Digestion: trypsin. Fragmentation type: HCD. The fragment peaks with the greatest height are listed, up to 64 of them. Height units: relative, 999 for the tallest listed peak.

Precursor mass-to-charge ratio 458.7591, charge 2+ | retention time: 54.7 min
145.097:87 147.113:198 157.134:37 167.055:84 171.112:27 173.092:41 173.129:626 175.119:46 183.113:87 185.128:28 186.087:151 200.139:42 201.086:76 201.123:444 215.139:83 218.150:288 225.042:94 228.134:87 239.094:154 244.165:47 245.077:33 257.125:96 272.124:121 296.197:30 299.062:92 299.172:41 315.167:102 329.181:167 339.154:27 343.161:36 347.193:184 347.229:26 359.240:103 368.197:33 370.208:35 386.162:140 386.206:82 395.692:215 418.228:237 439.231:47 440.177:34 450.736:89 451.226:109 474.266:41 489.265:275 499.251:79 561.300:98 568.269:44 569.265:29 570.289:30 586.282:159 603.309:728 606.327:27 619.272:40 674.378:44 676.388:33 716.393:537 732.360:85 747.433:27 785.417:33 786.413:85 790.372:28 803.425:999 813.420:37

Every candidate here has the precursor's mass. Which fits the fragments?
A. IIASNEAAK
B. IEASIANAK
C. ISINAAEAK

Candidate C.

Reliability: firm
Explained peaks: 147.113 = y1 | 173.092 = internal-AE-CO | 173.129 = a2 | 183.113 = b2-H2O | 186.087 = internal-NA | 200.139 = y2-H2O | 201.086 = internal-AE | 201.123 = b2 | 218.150 = y2 | 228.134 = internal-IN | 257.125 = internal-NAA | 272.124 = internal-AAE | 296.197 = b3-H2O | 299.172 = internal-INA | 315.167 = internal-SIN | 329.181 = y3-H2O | 343.161 = internal-AAEA | 347.193 = y3 | 370.208 = internal-INAA | 386.206 = internal-SINA | 418.228 = y4 | 489.265 = y5 | 586.282 = y6-NH3 | 603.309 = y6 | 716.393 = y7 | 785.417 = y8-H2O | 803.425 = y8